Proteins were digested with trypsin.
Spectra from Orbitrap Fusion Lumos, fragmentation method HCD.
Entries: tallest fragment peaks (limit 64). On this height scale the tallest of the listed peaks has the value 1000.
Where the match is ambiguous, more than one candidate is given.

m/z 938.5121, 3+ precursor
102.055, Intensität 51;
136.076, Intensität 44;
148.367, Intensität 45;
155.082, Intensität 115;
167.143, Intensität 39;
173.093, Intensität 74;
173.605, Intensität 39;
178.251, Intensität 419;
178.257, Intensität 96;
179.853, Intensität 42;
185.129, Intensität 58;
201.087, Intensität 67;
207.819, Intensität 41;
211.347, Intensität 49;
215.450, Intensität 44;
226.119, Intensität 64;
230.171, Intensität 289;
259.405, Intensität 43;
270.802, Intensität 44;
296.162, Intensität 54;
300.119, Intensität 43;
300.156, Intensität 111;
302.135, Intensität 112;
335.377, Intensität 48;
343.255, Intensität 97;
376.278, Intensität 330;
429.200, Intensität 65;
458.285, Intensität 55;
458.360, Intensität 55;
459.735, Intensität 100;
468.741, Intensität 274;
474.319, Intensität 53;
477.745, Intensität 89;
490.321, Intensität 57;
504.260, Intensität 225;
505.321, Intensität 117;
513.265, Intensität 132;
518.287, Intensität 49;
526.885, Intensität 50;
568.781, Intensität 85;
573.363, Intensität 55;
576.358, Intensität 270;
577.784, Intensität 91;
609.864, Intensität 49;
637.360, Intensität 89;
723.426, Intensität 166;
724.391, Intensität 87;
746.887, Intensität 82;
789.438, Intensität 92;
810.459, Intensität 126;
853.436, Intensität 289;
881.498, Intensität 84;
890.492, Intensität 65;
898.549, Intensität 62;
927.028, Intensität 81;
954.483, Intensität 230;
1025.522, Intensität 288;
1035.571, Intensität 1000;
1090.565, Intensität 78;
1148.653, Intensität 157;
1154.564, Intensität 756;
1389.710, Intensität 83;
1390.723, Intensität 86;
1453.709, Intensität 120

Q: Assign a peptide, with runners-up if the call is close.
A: (tmt)-IFM(ox)SETAELADVILPGASFAEK(tmt) (confident)

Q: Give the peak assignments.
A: imm. E = 102.06; int. PG = 155.08; int. TA = 173.09; int. LA = 185.13; int. AE = 201.09; int. PGA = 226.12; whole tag = 230.17; int. LAD = 300.16; int. ETA = 302.14; b1 = 343.26; y1 = 376.28; int. ELAD = 429.20; b2 = 490.32; y2 = 505.32; y8^2+ = 518.29; b3-64 = 573.36; y3 = 576.36; b3 = 637.36; y4 = 723.43; b4 = 724.39; b5-64 = 789.44; y5 = 810.46; b5 = 853.44; y6 = 881.50; b6 = 954.48; b7 = 1025.52; y8 = 1035.57; b8-64 = 1090.57; y9 = 1148.65; b8 = 1154.56; b11-64 = 1389.71; b11-64 isotope = 1390.72; b11 = 1453.71

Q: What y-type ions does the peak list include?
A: y1, y2, y3, y4, y5, y6, y8 and y9.